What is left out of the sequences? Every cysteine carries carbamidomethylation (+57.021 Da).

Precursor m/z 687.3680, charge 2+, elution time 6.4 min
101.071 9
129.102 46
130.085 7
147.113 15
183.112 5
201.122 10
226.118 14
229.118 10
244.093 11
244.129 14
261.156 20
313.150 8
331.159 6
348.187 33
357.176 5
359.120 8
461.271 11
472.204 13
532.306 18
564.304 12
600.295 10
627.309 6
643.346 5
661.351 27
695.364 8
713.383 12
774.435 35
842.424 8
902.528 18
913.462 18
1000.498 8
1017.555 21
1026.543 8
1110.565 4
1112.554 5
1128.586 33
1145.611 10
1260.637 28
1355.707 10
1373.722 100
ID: LDQDKIEALSNK 99%
Mods: none
Theoretical neutral mass: 1372.7198 Da
Precursor error: +1.2 ppm
Intensity explained: 91%
Backbone bonds with an ion: 11 of 11
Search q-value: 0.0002
Precursor neutral mass: 1372.721 Da
Order not shown by the fragments: none
Marked peaks:
m/z 147.113: y1 +K
m/z 261.156: y2 +N
m/z 348.187: y3 +S
m/z 461.271: y4 +L
m/z 532.306: y5 +A
m/z 661.351: y6 +E
m/z 774.435: y7 +I
m/z 902.528: y8 +K
m/z 1017.555: y9 +D
m/z 1145.611: y10 +Q
m/z 1260.637: y11 +D
m/z 229.118: b2 +LD
m/z 357.176: b3 +Q
m/z 472.204: b4 +D
m/z 600.295: b5 +K
m/z 713.383: b6 +I
m/z 842.424: b7 +E
m/z 913.462: b8 +A
m/z 1026.543: b9 +L
m/z 129.102: y1-H2O
m/z 130.085: y1-NH3
m/z 244.129: y2-NH3
m/z 331.159: y3-NH3
m/z 643.346: y6-H2O
m/z 1128.586: y10-NH3
m/z 564.304: y10-H2O²⁺
m/z 695.364: b6-H2O
m/z 201.122: a2
m/z 1373.722: prec
m/z 244.093: int(DQ)
m/z 359.120: int(DQD)
m/z 101.071: immonium Q

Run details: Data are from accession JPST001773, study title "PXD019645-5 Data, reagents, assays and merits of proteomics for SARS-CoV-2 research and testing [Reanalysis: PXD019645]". Proteolysis: trypsin. The spectra were recorded on Orbitrap Fusion Lumos.